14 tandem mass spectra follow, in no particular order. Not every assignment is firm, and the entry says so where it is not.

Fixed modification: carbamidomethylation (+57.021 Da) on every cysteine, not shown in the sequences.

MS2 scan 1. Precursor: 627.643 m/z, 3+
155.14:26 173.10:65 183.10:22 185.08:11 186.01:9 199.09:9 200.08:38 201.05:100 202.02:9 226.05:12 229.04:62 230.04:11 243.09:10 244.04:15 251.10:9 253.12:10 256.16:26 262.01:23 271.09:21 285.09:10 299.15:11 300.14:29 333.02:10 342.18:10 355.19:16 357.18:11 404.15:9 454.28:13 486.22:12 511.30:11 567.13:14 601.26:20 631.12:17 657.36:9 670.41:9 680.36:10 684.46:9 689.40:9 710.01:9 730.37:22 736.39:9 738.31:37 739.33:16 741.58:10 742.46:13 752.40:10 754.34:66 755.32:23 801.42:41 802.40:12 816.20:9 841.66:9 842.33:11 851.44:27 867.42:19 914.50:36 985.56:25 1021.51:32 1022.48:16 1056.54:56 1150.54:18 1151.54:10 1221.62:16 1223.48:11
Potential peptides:
1) VEAVNM(+15.99)AEGIIHDTETK(+8.01), 0.99
Formula: C72[13C]6H129N19[15N]2O30S
Protein match: Stress-70 protein, mitochondrial (HSPA9, P38646)
Protein positions: 579-595
Organism: Homo sapiens
Labelled peaks: 155.14 = y1, 200.08 = b4++, 201.05 = a2, 229.04 = b2, 256.16 = y2, 300.14 = b3, 486.22 = y4, 511.30 = y9++, 601.26 = y5, 689.40 = b13-H2O++, 738.31 = y6, 739.33 = y6 isotope, 842.33 = b8-H2O, 851.44 = y7, 1021.51 = y9, 1022.48 = y9 isotope, 1150.54 = y10, 1151.54 = y10 isotope, 1221.62 = y11

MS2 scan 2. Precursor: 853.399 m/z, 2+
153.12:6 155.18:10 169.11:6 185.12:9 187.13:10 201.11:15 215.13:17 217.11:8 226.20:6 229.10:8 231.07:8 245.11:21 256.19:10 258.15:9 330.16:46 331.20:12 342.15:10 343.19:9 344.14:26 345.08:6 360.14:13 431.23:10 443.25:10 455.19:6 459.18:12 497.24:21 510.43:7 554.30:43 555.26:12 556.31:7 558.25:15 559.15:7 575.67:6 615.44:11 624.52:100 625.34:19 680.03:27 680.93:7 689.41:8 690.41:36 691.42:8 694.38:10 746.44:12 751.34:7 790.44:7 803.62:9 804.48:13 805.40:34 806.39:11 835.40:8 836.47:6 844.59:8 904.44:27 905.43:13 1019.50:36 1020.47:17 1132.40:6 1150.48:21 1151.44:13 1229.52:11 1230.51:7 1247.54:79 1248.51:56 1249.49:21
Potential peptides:
1) VDDEPMDVDK(+8.01)GPGSTK(+8.01), 0.99
Formula: C57[13C]12H112N14[15N]4O29S
Protein match: Protein Red (IK, Q13123)
Protein positions: 389-404
Organism: Homo sapiens
Labelled peaks: 155.18 = y1, 187.13 = a2, 215.13 = b2, 256.19 = y2, 330.16 = b3, 343.19 = y3, 431.23 = a4, 459.18 = b4, 497.24 = y5, 510.43 = y10++, 554.30 = y6, 555.26 = y6 isotope, 575.67 = y11++, 615.44 = y12-H2O++, 624.52 = y12++, 690.41 = y7, 691.42 = y7 isotope, 746.44 = y14++, 805.40 = y8, 806.39 = y8 isotope, 844.59 = prec-H2O++, 904.44 = y9, 905.43 = y9 isotope, 1019.50 = y10, 1020.47 = y10 isotope, 1132.40 = y11-H2O, 1150.48 = y11, 1151.44 = y11 isotope, 1247.54 = y12, 1248.51 = y12 isotope

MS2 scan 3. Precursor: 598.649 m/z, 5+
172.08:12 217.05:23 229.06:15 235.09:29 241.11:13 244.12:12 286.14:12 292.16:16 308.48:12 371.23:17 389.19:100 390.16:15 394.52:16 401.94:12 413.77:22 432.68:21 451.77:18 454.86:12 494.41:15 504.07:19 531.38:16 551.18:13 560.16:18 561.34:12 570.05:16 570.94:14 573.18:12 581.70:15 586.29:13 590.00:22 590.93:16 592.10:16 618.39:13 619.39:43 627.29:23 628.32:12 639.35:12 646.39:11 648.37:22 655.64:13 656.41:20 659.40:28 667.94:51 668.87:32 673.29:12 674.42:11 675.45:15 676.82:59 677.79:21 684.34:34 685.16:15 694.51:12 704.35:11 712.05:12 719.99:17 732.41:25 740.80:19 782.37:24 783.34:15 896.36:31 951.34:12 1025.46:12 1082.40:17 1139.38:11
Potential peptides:
1) TDNAGDQHGGGGGGGGGAGAAGGGGGGENYDDPHK(+8.01), 0.99
Formula: C110[13C]6H169N41[15N]2O51
Protein match: Heterogeneous nuclear ribonucleoprotein L (HNRNPL, P14866)
Protein positions: 63-97
Organism: Homo sapiens
Labelled peaks: 217.05 = b2, 292.16 = y2, 371.23 = y3-H2O, 389.19 = y3, 390.16 = y3 isotope, 619.39 = y5, 627.29 = y12++, 648.37 = b16++, 667.94 = b17-H2O++, 676.82 = b17++, 684.34 = y14++, 719.99 = y15++, 740.80 = b19++, 782.37 = y6, 783.34 = y6 isotope, 896.36 = y7 or b9, 1025.46 = y8, 1082.40 = y9, 1139.38 = y10

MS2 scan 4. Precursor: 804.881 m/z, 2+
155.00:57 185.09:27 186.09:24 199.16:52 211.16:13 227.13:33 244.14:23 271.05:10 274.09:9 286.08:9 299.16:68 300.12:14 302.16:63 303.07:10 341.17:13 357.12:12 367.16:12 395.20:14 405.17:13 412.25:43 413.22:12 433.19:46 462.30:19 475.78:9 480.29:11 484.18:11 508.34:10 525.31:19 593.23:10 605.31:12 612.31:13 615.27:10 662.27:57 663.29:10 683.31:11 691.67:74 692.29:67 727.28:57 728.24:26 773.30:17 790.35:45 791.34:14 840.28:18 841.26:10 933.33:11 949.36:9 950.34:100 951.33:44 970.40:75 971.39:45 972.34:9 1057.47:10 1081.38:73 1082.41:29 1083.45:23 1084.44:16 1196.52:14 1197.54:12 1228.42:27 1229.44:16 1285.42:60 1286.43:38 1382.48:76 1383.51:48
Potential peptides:
1) IIPGFMCQGGDFTR(+10.01), 0.99
Formula: C64[13C]6H107N15[15N]4O20S2
Labelled peaks: 185.09 = y1, 199.16 = a2, 227.13 = b2, 286.08 = y2, 433.19 = y3, 475.78 = y8++, 605.31 = y5, 662.27 = y6, 663.29 = y6 isotope, 691.67 = y12++, 773.30 = y7-NH3, 790.35 = y7, 791.34 = y7 isotope, 933.33 = y8-NH3, 950.34 = y8, 951.33 = y8 isotope, 1081.38 = y9, 1082.41 = y9 isotope, 1228.42 = y10, 1229.44 = y10 isotope, 1285.42 = y11, 1286.43 = y11 isotope, 1382.48 = y12, 1383.51 = y12 isotope

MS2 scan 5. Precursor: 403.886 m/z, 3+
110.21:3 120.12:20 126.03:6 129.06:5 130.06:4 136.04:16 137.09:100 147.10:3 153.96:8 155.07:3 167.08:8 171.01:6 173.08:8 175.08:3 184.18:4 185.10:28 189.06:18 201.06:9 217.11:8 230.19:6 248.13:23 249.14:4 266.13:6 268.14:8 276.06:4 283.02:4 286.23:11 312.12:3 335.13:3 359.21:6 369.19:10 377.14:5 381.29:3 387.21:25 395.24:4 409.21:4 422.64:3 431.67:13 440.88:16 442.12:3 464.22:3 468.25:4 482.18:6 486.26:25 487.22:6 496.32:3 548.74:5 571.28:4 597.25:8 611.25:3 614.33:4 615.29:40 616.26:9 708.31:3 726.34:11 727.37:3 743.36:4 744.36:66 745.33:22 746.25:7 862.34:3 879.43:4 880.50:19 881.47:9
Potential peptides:
1) ISEK(+8.01)EEVTTR(+10.01), 0.99
Formula: C37[13C]12H86N8[15N]6O20
Protein match: Lamin-B2 (LMNB2, Q03252)
Protein positions: 78-87
Organism: Homo sapiens
Labelled peaks: 167.08 = y1-H2O, 173.08 = a2, 185.10 = y1, 201.06 = b2, 268.14 = y2-H2O, 286.23 = y2, 312.12 = b3-H2O, 369.19 = y3-H2O, 387.21 = y3, 440.88 = y7++, 468.25 = y4-H2O, 486.26 = y4, 487.22 = y4 isotope, 548.74 = y9++, 615.29 = y5, 616.26 = y5 isotope, 726.34 = y6-H2O, 744.36 = y6, 745.33 = y6 isotope, 880.50 = y7, 881.47 = y7 isotope

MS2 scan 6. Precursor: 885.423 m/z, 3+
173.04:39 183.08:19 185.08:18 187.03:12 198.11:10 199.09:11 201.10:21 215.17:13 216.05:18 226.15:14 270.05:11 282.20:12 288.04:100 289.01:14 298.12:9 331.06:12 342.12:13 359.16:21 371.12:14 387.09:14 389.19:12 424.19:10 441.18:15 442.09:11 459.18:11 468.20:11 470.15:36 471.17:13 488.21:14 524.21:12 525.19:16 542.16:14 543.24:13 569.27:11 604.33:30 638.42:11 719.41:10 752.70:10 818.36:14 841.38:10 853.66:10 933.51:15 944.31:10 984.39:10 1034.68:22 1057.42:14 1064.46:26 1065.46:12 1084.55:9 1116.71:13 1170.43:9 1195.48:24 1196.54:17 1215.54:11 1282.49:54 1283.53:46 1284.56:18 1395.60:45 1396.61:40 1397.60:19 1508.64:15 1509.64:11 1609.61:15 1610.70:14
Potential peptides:
1) DGDVTVTNDGATILSMMDVDHQIAK(+8.01), 0.99
Formula: C103[13C]6H180N28[15N]2O42S2
Protein match: T-complex protein 1 subunit epsilon (CCT5, P48643)
Protein positions: 65-89
Organism: Homo sapiens
Labelled peaks: 173.04 = b2, 226.15 = y2, 270.05 = b3-H2O, 288.04 = b3, 387.09 = b4, 470.15 = b5-H2O, 471.17 = b5-H2O isotope, 488.21 = b5, 569.27 = b6-H2O, 604.33 = y5, 719.41 = y6, 818.36 = y7, 933.51 = y8, 984.39 = y18++, 1034.68 = y19++, 1064.46 = y9, 1065.46 = y9 isotope, 1195.48 = y10, 1196.54 = y10 isotope, 1215.54 = b23++, 1282.49 = y11, 1283.53 = y11 isotope, 1395.60 = y12, 1396.61 = y12 isotope, 1508.64 = y13, 1509.64 = y13 isotope, 1609.61 = y14, 1610.70 = y14 isotope

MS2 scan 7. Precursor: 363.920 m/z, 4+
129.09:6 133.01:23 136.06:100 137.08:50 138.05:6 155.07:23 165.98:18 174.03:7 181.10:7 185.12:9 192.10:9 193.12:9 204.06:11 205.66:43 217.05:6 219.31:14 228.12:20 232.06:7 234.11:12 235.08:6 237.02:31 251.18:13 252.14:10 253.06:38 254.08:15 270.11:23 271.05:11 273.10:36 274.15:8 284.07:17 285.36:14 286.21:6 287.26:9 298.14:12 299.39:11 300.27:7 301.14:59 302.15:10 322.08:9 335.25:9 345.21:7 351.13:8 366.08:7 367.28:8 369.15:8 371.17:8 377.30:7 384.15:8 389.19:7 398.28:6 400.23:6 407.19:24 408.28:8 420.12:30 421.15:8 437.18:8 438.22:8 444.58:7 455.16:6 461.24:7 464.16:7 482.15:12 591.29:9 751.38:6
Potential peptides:
1) TYHYHCALHDK(+8.01), 0.99
Formula: C58[13C]6H89N17[15N]2O18S
Protein match: PHD finger protein 6 (PHF6, Q8IWS0)
Protein positions: 102-112
Organism: Homo sapiens
Labelled peaks: 136.06 = immonium Y, 155.07 = y1, 204.06 = y3++, 237.02 = a2, 253.06 = y2-NH3, 270.11 = y2, 384.15 = b3-H2O, 389.19 = y3-H2O, 407.19 = y3, 408.28 = y3 isotope, 591.29 = y5, 751.38 = y6

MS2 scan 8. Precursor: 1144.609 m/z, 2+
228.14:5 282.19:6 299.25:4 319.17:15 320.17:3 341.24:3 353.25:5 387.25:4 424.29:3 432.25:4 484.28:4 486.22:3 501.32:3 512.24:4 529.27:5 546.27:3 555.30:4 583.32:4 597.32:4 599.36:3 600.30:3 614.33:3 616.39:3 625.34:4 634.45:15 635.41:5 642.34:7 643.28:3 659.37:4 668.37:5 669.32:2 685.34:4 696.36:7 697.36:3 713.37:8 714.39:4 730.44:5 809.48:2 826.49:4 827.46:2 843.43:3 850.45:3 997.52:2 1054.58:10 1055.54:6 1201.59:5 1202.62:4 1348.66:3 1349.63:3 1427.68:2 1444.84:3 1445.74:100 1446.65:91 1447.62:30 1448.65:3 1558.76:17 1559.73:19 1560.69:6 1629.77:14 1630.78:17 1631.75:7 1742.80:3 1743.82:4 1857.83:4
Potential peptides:
1) NGFLNLALPFFGFSEPLAAPR(+10.01), 0.99
Formula: C104[13C]6H160N22[15N]4O27
Protein match: Ubiquitin-like modifier-activating enzyme 1 (UBA1, P22314)
Protein positions: 924-944
Organism: Homo sapiens
Labelled peaks: 282.19 = y2, 319.17 = b3, 353.25 = y3, 424.29 = y4, 432.25 = b4, 529.27 = b5-NH3, 546.27 = b5, 616.39 = y6-H2O, 634.45 = y6, 635.41 = y6 isotope, 642.34 = b6-NH3, 643.28 = b6-NH3 isotope, 659.37 = b6, 713.37 = b7-NH3, 714.39 = b7-NH3 isotope, 730.44 = b7, 826.49 = b8-NH3, 827.46 = b8-NH3 isotope, 843.43 = b8, 850.45 = y8, 997.52 = y9, 1054.58 = y10, 1055.54 = y10 isotope, 1201.59 = y11, 1202.62 = y11 isotope, 1348.66 = y12, 1349.63 = y12 isotope, 1427.68 = y13-H2O, 1445.74 = y13, 1446.65 = y13 isotope, 1558.76 = y14, 1559.73 = y14 isotope, 1629.77 = y15, 1630.78 = y15 isotope

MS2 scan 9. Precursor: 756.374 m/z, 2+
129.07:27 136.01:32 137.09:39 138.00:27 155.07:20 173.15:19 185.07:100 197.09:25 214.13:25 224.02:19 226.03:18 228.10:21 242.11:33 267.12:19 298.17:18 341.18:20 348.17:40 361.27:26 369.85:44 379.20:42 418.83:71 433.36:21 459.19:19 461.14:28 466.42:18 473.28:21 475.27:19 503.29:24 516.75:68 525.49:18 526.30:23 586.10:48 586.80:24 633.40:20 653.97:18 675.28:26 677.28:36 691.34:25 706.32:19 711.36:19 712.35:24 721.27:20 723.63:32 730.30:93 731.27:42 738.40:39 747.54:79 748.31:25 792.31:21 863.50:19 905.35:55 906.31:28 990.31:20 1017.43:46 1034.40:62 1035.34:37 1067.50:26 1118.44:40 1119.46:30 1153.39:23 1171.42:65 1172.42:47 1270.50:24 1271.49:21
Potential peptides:
1) QLVHELDEAEYR(+10.01), 0.99
Formula: C59[13C]6H100N14[15N]4O23
Protein match: Proteasome activator complex subunit 1 (PSME1, Q06323)
Protein positions: 199-210
Organism: Homo sapiens
Labelled peaks: 136.01 = immonium Y, 185.07 = y1, 214.13 = a2, 224.02 = b2-H2O, 242.11 = b2, 341.18 = b3, 348.17 = y2, 459.19 = y3-H2O, 461.14 = b4-NH3, 586.10 = y9++, 677.28 = y5, 747.54 = prec-H2O++, 792.31 = y6, 905.35 = y7, 906.31 = y7 isotope, 1017.43 = b9-H2O or y8-NH3, 1034.40 = y8, 1035.34 = y8 isotope, 1171.42 = y9, 1172.42 = y9 isotope, 1270.50 = y10, 1271.49 = y10 isotope

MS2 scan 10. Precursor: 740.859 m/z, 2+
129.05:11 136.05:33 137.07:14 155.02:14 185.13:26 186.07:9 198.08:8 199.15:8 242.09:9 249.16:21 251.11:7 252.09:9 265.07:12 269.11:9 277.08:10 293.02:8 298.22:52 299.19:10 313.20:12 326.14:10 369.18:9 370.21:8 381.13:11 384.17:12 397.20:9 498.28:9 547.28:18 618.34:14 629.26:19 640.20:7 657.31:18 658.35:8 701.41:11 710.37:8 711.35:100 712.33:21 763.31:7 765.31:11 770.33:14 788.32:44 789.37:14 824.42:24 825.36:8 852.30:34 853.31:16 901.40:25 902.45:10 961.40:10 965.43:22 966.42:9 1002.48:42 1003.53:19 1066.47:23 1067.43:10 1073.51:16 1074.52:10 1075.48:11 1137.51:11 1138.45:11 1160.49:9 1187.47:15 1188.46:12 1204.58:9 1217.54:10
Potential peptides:
1) AGAGSATLSM(+15.99)AYAGAR(+10.01), 0.99
Formula: C54[13C]6H99N15[15N]4O22S
Protein match: Malate dehydrogenase, mitochondrial (MDH2, P40926)
Protein positions: 242-257
Organism: Homo sapiens
Labelled peaks: 129.05 = b2, 136.05 = immonium Y, 185.13 = y1, 313.20 = y3, 326.14 = b5-H2O, 384.17 = y4, 397.20 = b6-H2O, 498.28 = b7-H2O, 547.28 = y5, 618.34 = y6, 629.26 = b8, 765.31 = y7, 852.30 = y8, 853.31 = y8 isotope, 965.43 = y9, 966.42 = y9 isotope, 1066.47 = y10, 1067.43 = y10 isotope, 1137.51 = y11

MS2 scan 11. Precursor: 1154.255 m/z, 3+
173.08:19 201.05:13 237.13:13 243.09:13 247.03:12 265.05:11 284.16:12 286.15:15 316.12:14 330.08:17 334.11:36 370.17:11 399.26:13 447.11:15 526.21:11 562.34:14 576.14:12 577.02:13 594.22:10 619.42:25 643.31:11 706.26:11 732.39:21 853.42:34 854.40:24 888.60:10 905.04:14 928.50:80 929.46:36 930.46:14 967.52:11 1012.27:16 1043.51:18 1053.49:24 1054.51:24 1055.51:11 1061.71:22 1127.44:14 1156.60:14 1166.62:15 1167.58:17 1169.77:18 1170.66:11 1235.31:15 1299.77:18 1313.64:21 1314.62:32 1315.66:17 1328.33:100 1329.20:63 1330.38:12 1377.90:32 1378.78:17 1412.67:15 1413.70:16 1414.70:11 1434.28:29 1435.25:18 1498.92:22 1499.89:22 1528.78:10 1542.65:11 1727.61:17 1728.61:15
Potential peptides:
1) YTSIELVGEMSEVVDR(+10.01)NPQFLDPVLGYLMK(+8.01), 0.99
Formula: C143[13C]12H244N30[15N]6O48S2
Protein match: Transportin-3 (TNPO3, Q9Y5L0)
Protein positions: 479-508
Organism: Homo sapiens
Labelled peaks: 237.13 = a2, 247.03 = b2-H2O, 265.05 = b2, 286.15 = y2, 334.11 = b3-H2O, 399.26 = y3, 447.11 = b4-H2O, 562.34 = y4, 576.14 = b5-H2O, 594.22 = b5, 619.42 = y5, 732.39 = y6, 905.04 = y15++, 928.50 = y8, 929.46 = y8 isotope, 1012.27 = y17++, 1043.51 = y9, 1061.71 = y18++, 1156.60 = y10, 1169.77 = y20++, 1235.31 = y21++, 1299.77 = y22++, 1328.33 = y23++, 1377.90 = y24++, 1412.67 = b25-H2O++, 1413.70 = y12-H2O, 1414.70 = y12-H2O isotope, 1434.28 = y25++, 1498.92 = y26++, 1528.78 = y13

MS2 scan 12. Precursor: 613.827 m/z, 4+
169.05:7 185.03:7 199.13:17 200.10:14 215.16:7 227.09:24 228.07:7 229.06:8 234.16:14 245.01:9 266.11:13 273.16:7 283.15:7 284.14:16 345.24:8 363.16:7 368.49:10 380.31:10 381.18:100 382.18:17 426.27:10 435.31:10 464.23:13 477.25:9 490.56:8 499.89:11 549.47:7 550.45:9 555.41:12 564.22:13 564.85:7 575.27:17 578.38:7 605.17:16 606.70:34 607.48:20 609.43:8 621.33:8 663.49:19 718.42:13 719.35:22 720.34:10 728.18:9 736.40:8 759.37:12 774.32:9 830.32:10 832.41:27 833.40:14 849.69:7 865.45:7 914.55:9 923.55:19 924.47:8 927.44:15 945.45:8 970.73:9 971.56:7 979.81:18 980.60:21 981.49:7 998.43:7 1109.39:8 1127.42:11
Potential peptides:
1) K(+8.01)K(+8.01)K(+8.01)DDDDEEIGGPK(+8.01)EELIPEK(+8.01), 0.99
Formula: C73[13C]30H170N16[15N]10O40
Protein match: N-alpha-acetyltransferase 15, NatA auxiliary subunit (NAA15, Q9BXJ9)
Protein positions: 626-646
Organism: Homo sapiens
Labelled peaks: 266.11 = y2-H2O, 273.16 = b2, 284.14 = y2, 363.16 = y3-H2O, 381.18 = y3, 382.18 = y3 isotope, 435.31 = b7++, 477.25 = y4-NH3, 499.89 = b8++, 564.22 = b9++, 578.38 = y10++, 606.70 = y11++, 609.43 = prec-H2O++++, 663.49 = y12++, 728.18 = y13++, 865.45 = y7, 914.55 = b16-H2O++, 923.55 = b16++, 998.43 = b8, 1109.39 = b9-H2O, 1127.42 = b9

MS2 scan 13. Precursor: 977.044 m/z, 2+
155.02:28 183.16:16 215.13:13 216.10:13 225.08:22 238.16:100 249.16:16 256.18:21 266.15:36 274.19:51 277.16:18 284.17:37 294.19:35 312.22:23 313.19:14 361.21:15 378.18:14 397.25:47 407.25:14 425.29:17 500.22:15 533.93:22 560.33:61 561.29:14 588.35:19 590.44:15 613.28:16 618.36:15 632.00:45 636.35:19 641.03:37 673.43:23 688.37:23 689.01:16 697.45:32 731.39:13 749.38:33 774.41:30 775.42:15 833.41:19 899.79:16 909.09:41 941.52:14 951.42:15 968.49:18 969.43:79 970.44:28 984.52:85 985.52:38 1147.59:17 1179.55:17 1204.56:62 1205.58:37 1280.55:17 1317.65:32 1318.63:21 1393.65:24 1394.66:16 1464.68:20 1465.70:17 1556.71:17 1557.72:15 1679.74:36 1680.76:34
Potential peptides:
1) K(+8.01)HSQFIGYPITLYLEK(+8.01), 0.50
2) K(+8.01)HSQFLGYPITLYLEK(+8.01), 0.50
The I/L forms fit the peaks equally well.
Labelled peaks, assuming the first: 155.02 = y1, 256.18 = b2-H2O, 274.19 = b2, 284.17 = y2, 361.21 = b3, 397.25 = y3, 533.93 = b9++, 560.33 = y4, 561.29 = y4 isotope, 590.44 = b10++, 618.36 = b5-H2O, 636.35 = b5, 641.03 = b11++, 673.43 = y5, 697.45 = b12++, 731.39 = b6-H2O, 749.38 = b6, 774.41 = y6, 775.42 = y6 isotope, 909.09 = y15++, 951.42 = b8-H2O, 969.43 = b8, 970.44 = b8 isotope, 984.52 = y8, 985.52 = y8 isotope, 1147.59 = y9, 1179.55 = b10, 1204.56 = y10, 1205.58 = y10 isotope, 1280.55 = b11, 1317.65 = y11, 1318.63 = y11 isotope, 1393.65 = b12, 1394.66 = b12 isotope, 1464.68 = y12, 1465.70 = y12 isotope, 1556.71 = b13, 1557.72 = b13 isotope, 1679.74 = y14, 1680.76 = y14 isotope

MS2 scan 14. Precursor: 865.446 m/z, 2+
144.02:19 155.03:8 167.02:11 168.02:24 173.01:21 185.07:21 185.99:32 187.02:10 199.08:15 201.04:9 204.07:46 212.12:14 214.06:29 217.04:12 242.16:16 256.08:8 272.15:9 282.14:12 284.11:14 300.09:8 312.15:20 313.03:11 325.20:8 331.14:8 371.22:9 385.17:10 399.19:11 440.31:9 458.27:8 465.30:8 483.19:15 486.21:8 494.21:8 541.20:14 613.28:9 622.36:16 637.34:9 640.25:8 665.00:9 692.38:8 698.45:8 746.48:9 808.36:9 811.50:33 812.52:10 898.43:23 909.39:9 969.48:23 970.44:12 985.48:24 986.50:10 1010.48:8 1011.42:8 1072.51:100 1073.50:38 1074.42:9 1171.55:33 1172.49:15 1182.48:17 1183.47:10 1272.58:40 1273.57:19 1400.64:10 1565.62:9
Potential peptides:
1) DTLQTVSSSPVTEISR(+10.01), 0.99
Formula: C65[13C]6H122N16[15N]4O29
Protein match: Ligand-dependent nuclear receptor-interacting factor 1 (LRIF1, Q5T3J3)
Protein positions: 394-409
Organism: Homo sapiens
Labelled peaks: 167.02 = y1-H2O, 168.02 = y1-NH3, 185.07 = y1, 199.08 = b2-H2O, 217.04 = b2, 272.15 = y2, 312.15 = b3-H2O, 385.17 = y3, 458.27 = b4, 541.20 = b5-H2O, 640.25 = b6-H2O, 811.50 = y7, 812.52 = y7 isotope, 898.43 = y8, 985.48 = y9, 986.50 = y9 isotope, 1072.51 = y10, 1073.50 = y10 isotope, 1171.55 = y11, 1172.49 = y11 isotope, 1272.58 = y12, 1273.57 = y12 isotope, 1400.64 = y13

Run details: Sample: Homo sapiens. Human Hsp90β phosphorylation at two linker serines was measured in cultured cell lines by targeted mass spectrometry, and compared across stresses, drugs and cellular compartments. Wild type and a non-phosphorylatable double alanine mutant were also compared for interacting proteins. The mass spectrometer used for acquisition was Orbitrap Fusion. Expect fragment mass errors of up to 0.5 m/z.